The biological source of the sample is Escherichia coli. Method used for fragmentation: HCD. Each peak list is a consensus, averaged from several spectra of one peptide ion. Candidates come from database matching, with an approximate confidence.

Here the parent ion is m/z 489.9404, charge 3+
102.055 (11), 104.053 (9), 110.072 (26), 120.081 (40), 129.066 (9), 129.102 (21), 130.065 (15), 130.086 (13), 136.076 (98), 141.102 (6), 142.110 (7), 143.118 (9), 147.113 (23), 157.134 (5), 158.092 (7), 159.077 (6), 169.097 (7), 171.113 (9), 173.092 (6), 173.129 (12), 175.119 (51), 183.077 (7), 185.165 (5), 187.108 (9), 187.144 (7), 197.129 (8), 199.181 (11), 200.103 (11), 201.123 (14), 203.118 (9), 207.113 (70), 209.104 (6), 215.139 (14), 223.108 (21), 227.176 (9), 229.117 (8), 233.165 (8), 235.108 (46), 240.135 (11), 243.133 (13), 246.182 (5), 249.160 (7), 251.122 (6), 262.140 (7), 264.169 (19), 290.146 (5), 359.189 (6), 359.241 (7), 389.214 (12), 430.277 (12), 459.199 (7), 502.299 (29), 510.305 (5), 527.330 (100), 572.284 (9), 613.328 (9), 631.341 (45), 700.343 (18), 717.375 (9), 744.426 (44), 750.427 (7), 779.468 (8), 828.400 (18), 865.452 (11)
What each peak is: immonium H 110.072, immonium Y 136.076, y1-NH3 158.092, y1 175.119, a2 223.108, PAA internal 240.135, y5 2+ 264.169, y3 359.241, y4 430.277, b4 459.199, y5-NH3 510.305, y5 527.330, b5 572.284, b6 700.343, b7 828.400
Sequence: SYAHLQQIPAAIR
Confidence in the match: confident, 99%
Modifications: none
Formula: C66H106N20O18
Share of listed intensity explained: 38%
Cleavages seen: 8 of 12
Residues whose order the peaks leave open: S1-H4, A11-I12